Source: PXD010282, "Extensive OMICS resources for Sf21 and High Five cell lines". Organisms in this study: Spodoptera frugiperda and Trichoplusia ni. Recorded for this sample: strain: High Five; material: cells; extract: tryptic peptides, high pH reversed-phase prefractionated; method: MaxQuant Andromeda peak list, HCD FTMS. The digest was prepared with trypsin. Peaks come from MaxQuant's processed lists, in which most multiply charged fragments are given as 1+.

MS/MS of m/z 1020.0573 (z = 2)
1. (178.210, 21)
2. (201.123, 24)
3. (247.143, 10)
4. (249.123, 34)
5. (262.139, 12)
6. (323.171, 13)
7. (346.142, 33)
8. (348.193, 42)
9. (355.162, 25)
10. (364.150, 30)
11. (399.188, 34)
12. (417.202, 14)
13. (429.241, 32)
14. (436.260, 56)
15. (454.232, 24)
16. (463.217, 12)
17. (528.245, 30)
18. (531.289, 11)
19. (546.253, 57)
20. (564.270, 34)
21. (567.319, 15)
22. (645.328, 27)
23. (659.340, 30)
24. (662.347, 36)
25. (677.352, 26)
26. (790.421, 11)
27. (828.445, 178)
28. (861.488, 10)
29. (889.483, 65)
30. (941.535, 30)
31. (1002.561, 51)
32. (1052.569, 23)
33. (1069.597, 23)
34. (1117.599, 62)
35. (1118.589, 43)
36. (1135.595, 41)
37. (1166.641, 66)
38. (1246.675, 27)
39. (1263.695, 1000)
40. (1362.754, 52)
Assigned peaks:
ion	m/z
y2+	262.139
y7+	828.445
y8+	941.535
y9+	1069.597
y10+	1166.641
y11+	1263.695
y12+	1362.754
b2+	201.123
b4+	429.241
b6+	677.352
y9-NH3+	1052.569
y11-NH3+	1246.675
b6-H2O+	659.340
int(FV)	247.143
int(TF)	249.123
int(PPQ)	323.171
int(DTF-H2O)	346.142
int(TFV)	348.193
int(PEQ)	355.162
int(DTF)	364.150
int(PEQV)	454.232
int(DTFV)	463.217
int(PPQLPE)	662.347
First choice: LSLDTFVPPQLPEQVIDK (99%)
Modified residues: none; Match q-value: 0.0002